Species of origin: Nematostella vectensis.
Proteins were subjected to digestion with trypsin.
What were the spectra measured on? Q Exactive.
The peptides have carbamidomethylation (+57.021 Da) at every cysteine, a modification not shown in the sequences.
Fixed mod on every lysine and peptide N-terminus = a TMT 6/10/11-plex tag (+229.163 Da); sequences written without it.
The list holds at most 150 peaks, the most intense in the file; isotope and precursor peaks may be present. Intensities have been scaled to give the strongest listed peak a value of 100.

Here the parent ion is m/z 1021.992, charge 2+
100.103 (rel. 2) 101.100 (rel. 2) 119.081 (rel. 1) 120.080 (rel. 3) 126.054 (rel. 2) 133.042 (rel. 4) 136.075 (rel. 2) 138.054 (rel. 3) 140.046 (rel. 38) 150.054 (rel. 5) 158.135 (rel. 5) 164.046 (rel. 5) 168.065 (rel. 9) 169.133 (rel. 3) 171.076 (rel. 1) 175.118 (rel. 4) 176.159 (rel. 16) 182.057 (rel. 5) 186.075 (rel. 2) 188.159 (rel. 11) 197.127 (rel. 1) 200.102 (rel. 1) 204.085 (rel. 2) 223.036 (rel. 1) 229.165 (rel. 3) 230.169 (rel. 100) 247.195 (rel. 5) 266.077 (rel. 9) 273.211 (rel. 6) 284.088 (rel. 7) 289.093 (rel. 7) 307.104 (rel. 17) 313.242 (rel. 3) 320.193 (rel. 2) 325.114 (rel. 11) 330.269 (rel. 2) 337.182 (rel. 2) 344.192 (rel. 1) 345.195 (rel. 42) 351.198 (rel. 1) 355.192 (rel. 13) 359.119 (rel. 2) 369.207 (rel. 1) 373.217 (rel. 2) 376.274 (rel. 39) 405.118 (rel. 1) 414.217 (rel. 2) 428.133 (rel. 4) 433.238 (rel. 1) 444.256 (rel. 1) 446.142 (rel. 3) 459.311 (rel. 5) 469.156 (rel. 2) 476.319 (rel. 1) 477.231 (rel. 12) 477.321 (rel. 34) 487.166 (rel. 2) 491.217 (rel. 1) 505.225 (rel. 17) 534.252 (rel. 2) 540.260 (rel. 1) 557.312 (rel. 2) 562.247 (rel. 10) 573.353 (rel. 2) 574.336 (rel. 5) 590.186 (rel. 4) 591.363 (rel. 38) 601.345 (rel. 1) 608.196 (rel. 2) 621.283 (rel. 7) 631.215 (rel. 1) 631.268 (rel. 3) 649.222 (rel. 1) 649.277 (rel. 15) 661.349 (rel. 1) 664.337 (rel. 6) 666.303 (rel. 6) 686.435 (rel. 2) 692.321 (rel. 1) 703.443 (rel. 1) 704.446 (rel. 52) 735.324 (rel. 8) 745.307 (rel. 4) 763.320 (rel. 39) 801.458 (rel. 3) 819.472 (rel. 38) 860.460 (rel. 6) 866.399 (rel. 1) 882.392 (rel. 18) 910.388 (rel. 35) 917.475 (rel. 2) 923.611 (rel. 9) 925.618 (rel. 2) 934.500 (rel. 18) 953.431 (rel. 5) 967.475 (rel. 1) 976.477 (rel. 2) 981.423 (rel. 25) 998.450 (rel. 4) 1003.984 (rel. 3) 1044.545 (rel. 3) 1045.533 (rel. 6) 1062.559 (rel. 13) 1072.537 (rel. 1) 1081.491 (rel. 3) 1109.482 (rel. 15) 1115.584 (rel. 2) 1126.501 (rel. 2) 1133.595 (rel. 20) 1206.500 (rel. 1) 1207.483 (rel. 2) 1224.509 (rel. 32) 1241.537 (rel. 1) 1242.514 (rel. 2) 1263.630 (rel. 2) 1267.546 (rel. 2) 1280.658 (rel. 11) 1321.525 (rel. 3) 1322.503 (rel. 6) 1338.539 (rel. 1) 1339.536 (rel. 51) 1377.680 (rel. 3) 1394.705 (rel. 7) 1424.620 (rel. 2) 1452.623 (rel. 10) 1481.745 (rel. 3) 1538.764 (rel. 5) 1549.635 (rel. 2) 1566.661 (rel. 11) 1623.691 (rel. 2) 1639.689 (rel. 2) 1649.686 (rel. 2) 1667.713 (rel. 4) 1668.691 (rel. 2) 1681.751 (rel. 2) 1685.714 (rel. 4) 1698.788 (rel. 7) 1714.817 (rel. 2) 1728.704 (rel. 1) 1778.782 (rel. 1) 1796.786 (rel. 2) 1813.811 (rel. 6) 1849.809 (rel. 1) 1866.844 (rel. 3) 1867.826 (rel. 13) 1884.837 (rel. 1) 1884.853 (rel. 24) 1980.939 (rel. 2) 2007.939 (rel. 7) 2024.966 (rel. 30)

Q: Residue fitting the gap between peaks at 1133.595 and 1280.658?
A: Observed 147.063, residue mass 147.068, matched to phenylalanine (F).

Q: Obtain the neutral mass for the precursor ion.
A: Subtract 1.00728 from the m/z and multiply the result by 2: 2041.969 Da.

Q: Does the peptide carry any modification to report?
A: No, there is none to report.

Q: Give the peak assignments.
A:
imm. F 120.080
imm. C(cam) 133.042
AQ internal 200.102
tag ion 230.169
b1 345.195
QDD internal 359.119
y1 376.274
y2-H2O 459.311
a2 477.231
y2 477.321
b2 505.225
a3 534.252
b3 562.247
y3-H2O 573.353
y3-NH3 574.336
y3 591.363
a4 621.283
b4-H2O 631.268
b4 649.277
y4-H2O 686.435
y4 704.446
a5 735.324
b5-H2O 745.307
b5 763.320
y5-H2O 801.458
y5 819.472
a6 882.392
b6 910.388
y6-NH3 917.475
y6 934.500
a7 953.431
b7 981.423
y7-H2O 1044.545
y7-NH3 1045.533
y7 1062.559
a8 1081.491
b8 1109.482
y8-H2O 1115.584
y8 1133.595
b9-H2O 1206.500
b9-NH3 1207.483
b9 1224.509
y9-NH3 1263.630
y9 1280.658
b10-H2O 1321.525
b10-NH3 1322.503
b10 1339.536
y10-NH3 1377.680
y10 1394.705
a11 1424.620
b11 1452.623
y11 1481.745
y12 1538.764
b12-NH3 1549.635
b12 1566.661
b13-H2O 1649.686
b13 1667.713
y13-NH3 1681.751
y13 1698.788

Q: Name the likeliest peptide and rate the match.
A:
1) DCGSNFAQDDINTK: 0.99

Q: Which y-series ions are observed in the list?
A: y1, y2, y3, y4, y5, y6, y7, y8, y9, y10, y11, y12 and y13.

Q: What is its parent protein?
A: Tetraspanin (NEMVEDRAFT_v1g198816, A7RLE9), residues 180 to 193.